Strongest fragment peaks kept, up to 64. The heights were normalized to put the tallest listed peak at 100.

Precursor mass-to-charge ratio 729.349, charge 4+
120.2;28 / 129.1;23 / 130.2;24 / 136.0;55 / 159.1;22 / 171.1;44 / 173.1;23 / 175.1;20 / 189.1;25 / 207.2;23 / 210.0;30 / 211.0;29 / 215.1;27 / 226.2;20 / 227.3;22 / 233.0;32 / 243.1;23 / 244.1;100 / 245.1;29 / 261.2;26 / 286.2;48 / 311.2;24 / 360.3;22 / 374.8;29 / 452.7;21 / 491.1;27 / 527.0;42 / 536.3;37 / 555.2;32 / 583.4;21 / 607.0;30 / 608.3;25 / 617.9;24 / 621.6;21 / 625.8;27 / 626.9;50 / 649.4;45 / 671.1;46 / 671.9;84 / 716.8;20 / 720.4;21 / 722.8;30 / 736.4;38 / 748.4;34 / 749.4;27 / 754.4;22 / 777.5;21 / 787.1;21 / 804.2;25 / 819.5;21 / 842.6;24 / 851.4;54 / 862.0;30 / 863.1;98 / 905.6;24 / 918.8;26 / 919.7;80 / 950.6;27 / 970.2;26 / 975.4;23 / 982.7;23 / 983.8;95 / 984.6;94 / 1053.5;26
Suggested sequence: ERHIIVAC[+57.0215]EGSPYVPVHFDASVEDST
Confidence: 0.90
Not ruled out: n/a
Chemical formula: C127H192N34O43S
Share of listed intensity explained: 22%
Bond coverage: 11 of 25
Order not fixed by the main ion series: E1-R2, H3-I4, C8-E9, P12-H17, F18-D19, A20-D24, S25-T26
Fragment annotation: imm Y = 136.0, y2-H2O = 189.1, y2 = 207.2, b2 = 286.2, b6++ = 374.8, b4 = 536.3, b9++ = 555.2, b10++ = 583.4, b11++ = 626.9, b5 = 649.4, b19+++ = 736.4, b6 = 748.4, b7 = 819.5, y9 = 970.2

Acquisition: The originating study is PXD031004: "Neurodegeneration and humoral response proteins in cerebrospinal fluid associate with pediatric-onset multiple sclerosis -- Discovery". The analysed material came from Homo sapiens. Recorded for this sample: material: cerebrospinal fluid; time: first demyelinating attack. Proteins were cut into peptides with trypsin. The spectra were recorded on Orbitrap Fusion. Low-resolution MS/MS; allow 0.5 m/z on fragment masses.